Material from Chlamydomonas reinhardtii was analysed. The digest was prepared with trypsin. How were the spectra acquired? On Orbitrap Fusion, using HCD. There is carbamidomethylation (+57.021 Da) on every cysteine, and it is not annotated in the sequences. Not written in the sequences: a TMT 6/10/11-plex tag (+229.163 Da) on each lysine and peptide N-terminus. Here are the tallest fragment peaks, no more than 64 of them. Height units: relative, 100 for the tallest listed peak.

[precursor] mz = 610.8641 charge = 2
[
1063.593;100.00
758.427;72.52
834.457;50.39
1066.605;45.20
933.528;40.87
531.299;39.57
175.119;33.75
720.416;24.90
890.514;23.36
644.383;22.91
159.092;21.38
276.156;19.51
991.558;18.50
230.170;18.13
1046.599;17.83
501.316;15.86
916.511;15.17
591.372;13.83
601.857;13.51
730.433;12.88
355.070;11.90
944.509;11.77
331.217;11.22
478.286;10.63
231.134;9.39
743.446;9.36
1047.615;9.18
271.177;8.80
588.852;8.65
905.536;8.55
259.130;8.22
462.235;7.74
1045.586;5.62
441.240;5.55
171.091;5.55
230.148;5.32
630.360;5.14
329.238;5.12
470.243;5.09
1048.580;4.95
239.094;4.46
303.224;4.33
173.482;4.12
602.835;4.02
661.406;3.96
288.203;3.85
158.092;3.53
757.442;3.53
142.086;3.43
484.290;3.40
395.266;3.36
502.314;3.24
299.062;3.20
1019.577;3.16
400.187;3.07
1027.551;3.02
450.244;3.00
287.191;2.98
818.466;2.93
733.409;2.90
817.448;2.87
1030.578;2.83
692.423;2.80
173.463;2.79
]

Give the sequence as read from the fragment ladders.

The 2+ precursor ion, m/z 610.8641, has neutral mass 1219.714 Da.

y ladder, read from the C-terminal end, beginning with water plus a proton (19.018):
y1 175.119: +156.101 = R
y2 288.203: +113.084 = L/I
y4 501.316: +213.113 = tentatively G + R, or N + V, order unknown
y5 630.360: +129.044 = E
y6 743.446: +113.086 = L/I
y7 890.514: +147.068 = F
Step from the last y ion to MH+: 330.21 = T with the terminal +229.16

Starting from a proton (1.007), the b series reads from the N-terminus:
b1 331.217: +330.210 = T with the terminal +229.16
b2 478.286: +147.069 = F
b3 591.372: +113.086 = L/I
b4 720.416: +129.044 = E
b5 834.457: +114.041 = N
b6 933.528: +99.071 = V
b7 1046.599: +113.071 = L/I
Going from the last b ion to the whole peptide (MH+ minus water): 156.11 = R

TFLENVIR, calculated mass 1219.713 Da, is the peptide that was matched. The masses do not tell L from I, so that choice is not read from the ladders.

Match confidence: firm, 99%
Peak annotations:
y1-NH3: 158.092
y1: 175.119
tag ion: 230.170
y2-NH3: 271.177
y2: 288.203
a1: 303.224
b1: 331.217
b2: 478.286
y4-NH3: 484.290
y4: 501.316
b3: 591.372
parent-H2O++: 601.857
y5: 630.360
a4: 692.423
b4: 720.416
y6: 743.446
b5: 834.457
y7: 890.514
a6: 905.536
b6-NH3: 916.511
b6: 933.528
b7: 1046.599